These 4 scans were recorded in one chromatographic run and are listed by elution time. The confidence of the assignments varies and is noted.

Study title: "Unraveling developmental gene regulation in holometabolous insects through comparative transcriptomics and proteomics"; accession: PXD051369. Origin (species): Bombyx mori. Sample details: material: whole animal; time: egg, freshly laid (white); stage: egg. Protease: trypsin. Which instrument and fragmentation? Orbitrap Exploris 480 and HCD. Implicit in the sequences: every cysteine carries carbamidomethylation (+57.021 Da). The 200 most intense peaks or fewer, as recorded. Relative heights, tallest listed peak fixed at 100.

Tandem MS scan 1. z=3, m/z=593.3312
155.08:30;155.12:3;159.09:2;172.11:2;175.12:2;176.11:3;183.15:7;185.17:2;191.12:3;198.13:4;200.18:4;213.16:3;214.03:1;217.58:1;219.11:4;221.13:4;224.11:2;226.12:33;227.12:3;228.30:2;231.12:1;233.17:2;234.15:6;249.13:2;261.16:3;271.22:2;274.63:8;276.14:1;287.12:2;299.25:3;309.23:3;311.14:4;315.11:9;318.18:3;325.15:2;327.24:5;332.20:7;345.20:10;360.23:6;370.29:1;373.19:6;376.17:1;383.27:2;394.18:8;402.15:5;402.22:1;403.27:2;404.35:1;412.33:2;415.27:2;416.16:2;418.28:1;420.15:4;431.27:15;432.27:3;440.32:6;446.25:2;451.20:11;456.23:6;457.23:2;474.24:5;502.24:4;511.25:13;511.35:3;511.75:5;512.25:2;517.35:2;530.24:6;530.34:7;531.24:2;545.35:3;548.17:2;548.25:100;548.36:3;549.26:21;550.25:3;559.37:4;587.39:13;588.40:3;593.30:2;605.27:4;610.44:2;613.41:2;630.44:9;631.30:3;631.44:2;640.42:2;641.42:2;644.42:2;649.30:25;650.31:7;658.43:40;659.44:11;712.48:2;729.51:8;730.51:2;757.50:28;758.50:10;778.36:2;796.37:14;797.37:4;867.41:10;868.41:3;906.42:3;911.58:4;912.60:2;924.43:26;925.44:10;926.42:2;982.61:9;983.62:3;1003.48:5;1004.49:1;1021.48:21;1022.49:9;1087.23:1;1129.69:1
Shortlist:
- KVVLFAVPGAFTPGCSK 99%
Molecular formula: C83H132N20O21S
Precursor error: +6.8 ppm
Intensity explained: 82%
Protein match: Peroxiredoxin-5 (732921, Q1HQ45)
Residues: 64-80
Fragment ions: internal PG (155.08); b3-H2O 2+ (155.12); internal VL-CO (185.17); internal FA-CO (191.12); a2 (200.18); internal VL (213.16); internal FA (219.11); internal FT-CO (221.13); internal PGA (226.12); internal PGA 13C (227.12); internal FT-H2O (231.12); internal LF-CO (233.17); y2 (234.15); internal FT (249.13); internal LF (261.16); y5 2+ (274.63); internal GAF (276.14); a3 (299.25); b3-H2O (309.23); internal PGC (315.11); internal FAV (318.18); y6 2+ (325.15); b3 (327.24); internal LFA (332.20); internal VLF (360.23); internal PGAF (373.19); y3-H2O (376.17); y3 (394.18); internal PGCS (402.15); a4 (412.33); internal VLFA (431.27); internal VLFA 13C (432.27); b4 (440.32); y4 (451.20); internal PGAFT (474.24); y10-H2O 2+ (502.24); y10 2+ (511.25); y10 2+ 13C (511.75); y10 2+ 13C2 (512.25); y5-H2O (530.24); y5-H2O 13C (531.24); y5 (548.25); y5 13C (549.26); b5 (587.39); b5 13C (588.40); a6 (630.44); y6-H2O (631.30); a6 13C (631.44); b6-H2O (640.42); y6 (649.30); y6 13C (650.31); b6 (658.43); b6 13C (659.44); b7 (757.50); b7 13C (758.50); y7-H2O (778.36); y7 (796.37); y7 13C (797.37); y8 (867.41); y8 13C (868.41); y9-H2O (906.42); b9 (911.58); y9 (924.43); b10 (982.61); b10 13C (983.62); y10-H2O (1003.48); y10-H2O 13C (1004.49); y10 (1021.48); y10 13C (1022.49); b11 (1129.69)

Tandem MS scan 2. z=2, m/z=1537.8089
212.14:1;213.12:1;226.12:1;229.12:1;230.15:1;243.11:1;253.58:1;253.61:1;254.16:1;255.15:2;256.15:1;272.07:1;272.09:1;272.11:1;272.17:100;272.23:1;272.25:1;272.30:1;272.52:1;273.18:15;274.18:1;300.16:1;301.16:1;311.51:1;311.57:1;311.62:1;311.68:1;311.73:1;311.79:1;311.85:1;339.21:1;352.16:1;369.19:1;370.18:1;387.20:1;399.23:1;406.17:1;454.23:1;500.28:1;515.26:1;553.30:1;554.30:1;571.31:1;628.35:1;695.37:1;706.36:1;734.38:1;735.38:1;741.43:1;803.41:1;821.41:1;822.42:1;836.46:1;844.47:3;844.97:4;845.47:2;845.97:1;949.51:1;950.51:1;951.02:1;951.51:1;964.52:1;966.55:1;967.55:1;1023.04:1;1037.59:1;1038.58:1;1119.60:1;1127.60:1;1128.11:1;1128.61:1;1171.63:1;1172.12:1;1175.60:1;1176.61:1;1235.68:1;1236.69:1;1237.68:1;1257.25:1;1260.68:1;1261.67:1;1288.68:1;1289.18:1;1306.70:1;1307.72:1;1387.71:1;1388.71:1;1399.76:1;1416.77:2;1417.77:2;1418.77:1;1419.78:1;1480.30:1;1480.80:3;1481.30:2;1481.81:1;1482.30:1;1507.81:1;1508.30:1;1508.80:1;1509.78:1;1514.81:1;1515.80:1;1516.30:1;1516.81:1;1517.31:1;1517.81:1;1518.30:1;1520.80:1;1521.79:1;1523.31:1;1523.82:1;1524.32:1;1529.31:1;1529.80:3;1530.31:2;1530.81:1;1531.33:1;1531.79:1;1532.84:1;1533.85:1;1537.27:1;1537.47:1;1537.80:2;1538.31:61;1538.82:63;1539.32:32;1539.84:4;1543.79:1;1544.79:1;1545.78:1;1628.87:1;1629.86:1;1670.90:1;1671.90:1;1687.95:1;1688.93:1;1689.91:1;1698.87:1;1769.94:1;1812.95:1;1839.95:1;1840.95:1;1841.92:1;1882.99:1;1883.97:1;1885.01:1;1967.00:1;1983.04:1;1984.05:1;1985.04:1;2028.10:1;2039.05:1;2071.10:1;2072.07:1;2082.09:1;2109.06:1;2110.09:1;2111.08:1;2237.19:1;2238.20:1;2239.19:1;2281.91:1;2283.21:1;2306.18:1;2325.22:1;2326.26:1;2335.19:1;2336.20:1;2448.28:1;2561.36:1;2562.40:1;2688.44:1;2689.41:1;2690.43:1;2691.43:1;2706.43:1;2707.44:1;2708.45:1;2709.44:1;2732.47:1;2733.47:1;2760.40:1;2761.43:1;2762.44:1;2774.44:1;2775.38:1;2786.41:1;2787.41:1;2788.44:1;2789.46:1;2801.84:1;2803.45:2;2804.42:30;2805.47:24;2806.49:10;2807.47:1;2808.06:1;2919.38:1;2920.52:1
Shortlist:
- DIAVTAYSPLGSPDRPGAAPTAPQLLQDPR 60%
Fragment ions: internal PQ (226.12); b2 (229.12); y2-H2O (254.16); y2-NH3 (255.15); y2-NH3 13C (256.15); y2 (272.17); b3 (300.16); b3 13C (301.16); internal PQL (339.21); y3-H2O (369.19); y3-NH3 (370.18); y3 (387.20); b4 (399.23); internal LQDP (454.23); b5 (500.28); y4 (515.26); b6-H2O (553.30); b6-H2O 13C (554.30); b6 (571.31); y5 (628.35); internal PQLLQD (695.37); b7 (734.38); b7 13C (735.38); y6 (741.43); b8-H2O (803.41); b8 (821.41); b8 13C (822.42); y16 2+ (844.47); y16 2+ 13C (844.97); y16 2+ 13C2 (845.47); y16 2+ 13C3 (845.97); y8-NH3 (949.51); y18 2+ (950.51); y18 2+ 13C (951.02); y8 (966.55); y8 13C (967.55); y9 (1037.59); y9 13C (1038.58); y22 2+ (1127.60); y22 2+ 13C (1128.11); y22 2+ 13C2 (1128.61); b12 (1175.60); b12 13C (1176.61); y11 (1235.68); y11 13C (1236.69); y12-H2O (1288.68); y12 (1306.70); y14-H2O (1416.77); y14-NH3 (1417.77); y14-NH3 13C (1418.77); y14-NH3 13C2 (1419.78); y29 2+ (1480.30); y15-NH3 (1514.81); y15-NH3 13C (1515.80); precursor-NH3 2+ (1529.31); precursor-NH3 2+ 13C (1529.80); precursor-NH3 2+ 13C2 (1530.31); precursor-NH3 2+ 13C3 (1530.81); precursor 2+ (1537.80); b15 (1543.79); b15 13C (1544.79); b15 13C2 (1545.78); y16-NH3 (1670.90); y16-NH3 13C (1671.90); y16 (1687.95); b19 (1839.95); b19 13C (1840.95); y18-NH3 (1882.99); b22 (2109.06); y22-NH3 (2237.19); b27 (2688.44); b28-NH3 (2786.41); b28-NH3 13C (2787.41); b28 (2803.45)

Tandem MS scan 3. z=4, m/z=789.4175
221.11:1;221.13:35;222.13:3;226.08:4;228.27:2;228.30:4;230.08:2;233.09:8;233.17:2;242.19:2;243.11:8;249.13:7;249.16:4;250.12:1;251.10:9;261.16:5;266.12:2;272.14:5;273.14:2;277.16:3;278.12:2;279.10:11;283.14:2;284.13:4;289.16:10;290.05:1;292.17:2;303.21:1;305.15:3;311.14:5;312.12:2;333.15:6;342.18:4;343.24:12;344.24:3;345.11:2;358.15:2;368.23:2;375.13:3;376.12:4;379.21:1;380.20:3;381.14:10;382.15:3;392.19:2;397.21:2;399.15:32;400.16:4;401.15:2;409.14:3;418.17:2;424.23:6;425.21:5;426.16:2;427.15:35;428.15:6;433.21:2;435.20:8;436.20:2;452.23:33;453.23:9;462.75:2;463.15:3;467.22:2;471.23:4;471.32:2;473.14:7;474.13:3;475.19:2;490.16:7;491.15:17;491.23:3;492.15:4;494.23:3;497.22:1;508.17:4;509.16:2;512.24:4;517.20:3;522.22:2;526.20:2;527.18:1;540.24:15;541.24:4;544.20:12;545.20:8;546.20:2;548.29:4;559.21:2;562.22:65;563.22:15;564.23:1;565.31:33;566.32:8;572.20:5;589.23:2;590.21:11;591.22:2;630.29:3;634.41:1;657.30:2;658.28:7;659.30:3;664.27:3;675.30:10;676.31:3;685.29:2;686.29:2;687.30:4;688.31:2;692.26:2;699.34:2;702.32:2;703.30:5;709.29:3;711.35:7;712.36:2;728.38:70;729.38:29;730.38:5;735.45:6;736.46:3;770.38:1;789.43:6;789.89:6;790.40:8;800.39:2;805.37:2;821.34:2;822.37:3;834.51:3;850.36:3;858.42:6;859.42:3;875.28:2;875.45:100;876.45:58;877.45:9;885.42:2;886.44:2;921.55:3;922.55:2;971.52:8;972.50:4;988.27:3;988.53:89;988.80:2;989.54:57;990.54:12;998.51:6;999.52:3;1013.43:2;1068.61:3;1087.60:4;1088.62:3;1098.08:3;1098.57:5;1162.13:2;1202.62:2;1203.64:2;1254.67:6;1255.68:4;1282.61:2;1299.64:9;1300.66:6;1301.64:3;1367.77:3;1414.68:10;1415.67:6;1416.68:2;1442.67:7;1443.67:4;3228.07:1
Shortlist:
- TFNQVEIKPEMIGHYLGEFSVTYKPVK 90%
Molecular formula: C147H224N34O41S
Precursor error: +6.3 ppm
Intensity explained: 10%
Protein match: 40S ribosomal protein S15 (S15, Q66SV9)
Residues: 103-129
Fragment ions: a2 (221.13); a2 13C (222.13); b2 (249.13); y3 (343.24); y3 13C (344.24); y6 2+ (368.23); b4 (491.23); y5 (634.41); b6-NH3 (702.32); y6 (735.45); y6 13C (736.46); y7 (834.51); y8 (921.55); y8 13C (922.55); y9 (1068.61); y19 2+ (1098.08); y19 2+ 13C (1098.57); y20 2+ (1162.13); y11 (1254.67); y11 13C (1255.68); b11-H2O (1299.64); b11-H2O 13C (1300.66); y12 (1367.77)

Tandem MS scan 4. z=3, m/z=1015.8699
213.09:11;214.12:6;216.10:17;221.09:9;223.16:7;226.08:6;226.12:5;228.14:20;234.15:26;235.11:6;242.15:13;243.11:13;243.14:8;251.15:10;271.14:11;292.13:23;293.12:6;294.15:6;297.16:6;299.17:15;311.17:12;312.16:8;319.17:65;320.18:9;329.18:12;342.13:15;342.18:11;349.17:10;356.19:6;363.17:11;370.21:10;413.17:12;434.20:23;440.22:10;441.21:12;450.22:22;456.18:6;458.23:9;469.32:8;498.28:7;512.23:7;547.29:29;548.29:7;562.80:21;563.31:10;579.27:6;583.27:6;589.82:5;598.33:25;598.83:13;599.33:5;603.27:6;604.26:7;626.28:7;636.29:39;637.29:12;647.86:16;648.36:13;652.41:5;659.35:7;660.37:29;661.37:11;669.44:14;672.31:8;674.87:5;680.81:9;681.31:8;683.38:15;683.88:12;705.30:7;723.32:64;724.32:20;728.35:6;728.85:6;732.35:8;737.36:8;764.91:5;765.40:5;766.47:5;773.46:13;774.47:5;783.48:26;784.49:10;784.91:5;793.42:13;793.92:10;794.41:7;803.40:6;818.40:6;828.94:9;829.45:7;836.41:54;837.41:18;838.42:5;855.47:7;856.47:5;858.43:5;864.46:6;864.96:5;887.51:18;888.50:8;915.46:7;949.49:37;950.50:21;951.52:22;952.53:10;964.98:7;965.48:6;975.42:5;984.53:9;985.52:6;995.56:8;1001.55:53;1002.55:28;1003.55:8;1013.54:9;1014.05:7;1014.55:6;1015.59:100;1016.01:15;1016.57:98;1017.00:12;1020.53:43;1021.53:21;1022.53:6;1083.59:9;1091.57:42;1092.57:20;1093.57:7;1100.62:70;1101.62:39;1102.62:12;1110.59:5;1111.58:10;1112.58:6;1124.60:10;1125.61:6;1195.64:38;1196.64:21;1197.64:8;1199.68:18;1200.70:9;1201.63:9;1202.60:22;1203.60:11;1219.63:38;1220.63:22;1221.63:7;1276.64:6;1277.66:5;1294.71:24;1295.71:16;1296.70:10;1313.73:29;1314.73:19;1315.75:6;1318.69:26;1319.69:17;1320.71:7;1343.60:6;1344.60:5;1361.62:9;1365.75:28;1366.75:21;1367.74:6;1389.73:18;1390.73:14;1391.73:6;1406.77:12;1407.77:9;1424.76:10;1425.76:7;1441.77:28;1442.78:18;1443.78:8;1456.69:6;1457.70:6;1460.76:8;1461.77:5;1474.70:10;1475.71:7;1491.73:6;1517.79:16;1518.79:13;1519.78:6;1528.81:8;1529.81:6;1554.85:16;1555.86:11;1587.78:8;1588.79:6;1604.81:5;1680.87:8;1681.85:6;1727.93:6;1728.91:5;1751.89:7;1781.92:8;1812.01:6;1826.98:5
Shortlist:
- KLNLSINPDEAVAYGAAVQAAILSGETDSK 99%
Molecular formula: C132H217N35O47
Precursor error: +7.0 ppm
Intensity explained: 50%
Fragment ions: internal PD (213.09); internal YG (221.09); internal LN (228.14); y2 (234.15); internal AY (235.11); internal AVA (242.15); internal QAA (271.14); internal AYG (292.13); internal AVQ (299.17); internal PDE (342.13); y3 (349.17); internal AYGA (363.17); internal AAVQ (370.21); internal PDEA (413.17); internal INPD (440.22); y4 (450.22); internal NPDE (456.18); b4 (469.32); b9 2+ (498.28); b10 2+ (562.80); b10 2+ 13C (563.31); y5 (579.27); internal PDEAVA (583.27); b11-NH3 2+ (589.82); b11 2+ (598.33); b11 2+ 13C (598.83); b11 2+ 13C2 (599.33); y6 (636.29); y6 13C (637.29); b12 2+ (647.86); b12 2+ 13C (648.36); b6-NH3 (652.41); b6 (669.44); b13-NH3 2+ (674.87); b13 2+ (683.38); b13 2+ 13C (683.88); y7 (723.32); y7 13C (724.32); b14 2+ (764.91); b7 (783.48); b7 13C (784.49); b15-NH3 2+ (784.91); b15 2+ (793.42); b15 2+ 13C (793.92); y8-H2O (818.40); b16 2+ (828.94); b16 2+ 13C (829.45); y8 (836.41); y8 13C (837.41); y8 13C2 (838.42); b17 2+ (864.46); b17 2+ 13C (864.96); y9 (949.49); y9 13C (950.50); b9 (995.56); b20 2+ (1013.54); b20 2+ 13C (1014.05); b20 2+ 13C2 (1014.55); y10 (1020.53); y10 13C (1021.53); y10 13C2 (1022.53); y11 (1091.57); y11 13C (1092.57); y11 13C2 (1093.57); b10 (1124.60); b10 13C (1125.61); b11 (1195.64); b11 13C (1196.64); b11 13C2 (1197.64); y12-H2O (1201.63); y12-NH3 (1202.60); y12-NH3 13C (1203.60); y12 (1219.63); y12 13C (1220.63); y12 13C2 (1221.63); b12 (1294.71); b12 13C (1295.71); y13 (1318.69); y13 13C (1319.69); b13 (1365.75); b13 13C (1366.75); b13 13C2 (1367.74); y14 (1389.73); y14 13C (1390.73); y14 13C2 (1391.73); y15 (1460.76); y15 13C (1461.77); y16 (1517.79); y16 13C (1518.79); y16 13C2 (1519.78); b14 (1528.81); b14 13C (1529.81); y17 (1680.87); y18 (1751.89); b18 (1826.98)